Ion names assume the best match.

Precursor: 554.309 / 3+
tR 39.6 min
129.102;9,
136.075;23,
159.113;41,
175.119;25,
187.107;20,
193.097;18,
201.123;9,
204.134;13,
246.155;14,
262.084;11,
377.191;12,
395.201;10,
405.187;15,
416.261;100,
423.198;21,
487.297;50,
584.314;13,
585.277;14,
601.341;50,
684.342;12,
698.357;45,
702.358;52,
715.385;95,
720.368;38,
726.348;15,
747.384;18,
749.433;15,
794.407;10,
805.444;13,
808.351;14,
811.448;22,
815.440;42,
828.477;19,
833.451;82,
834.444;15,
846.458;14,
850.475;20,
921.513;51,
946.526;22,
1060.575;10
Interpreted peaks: [(175.119, "y(1)+"), (246.155, "y(2)+"), (416.261, "y(4)+"), (487.297, "y(5)+"), (601.341, "y(6)+"), (715.385, "y(7)+"), (423.198, "b(4)+"), (720.368, "b(7)+"), (833.451, "b(8)+"), (946.526, "b(9)+"), (1060.575, "b(10)+"), (584.314, "y(6)-NH3+"), (698.357, "y(7)-NH3+"), (811.448, "y(8)-NH3+"), (405.187, "b(4)-H2O+"), (702.358, "b(7)-H2O+"), (815.440, "b(8)-H2O+"), (201.123, "a(2)+"), (395.201, "a(4)+")]
Possible identities:
  EVGHPTVLINNAGIAR - 99%
PTMs: none | Calculated monoisotopic mass: 1659.9057 Da | Backbone bonds with an ion: 9 of 15 | Measured neutral mass: 1659.905 Da

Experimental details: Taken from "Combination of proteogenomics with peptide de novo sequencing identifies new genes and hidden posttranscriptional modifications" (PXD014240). Sample organism: Sordaria macrospora. Sample details: strain: R19027 (wild type); genotype: wild type; genome: PRJNA391581; material: mycelium; time: 7 days; medium: BMM liquid medium; method: trypsin digestion, pH 8. Proteins were proteolysed with trypsin.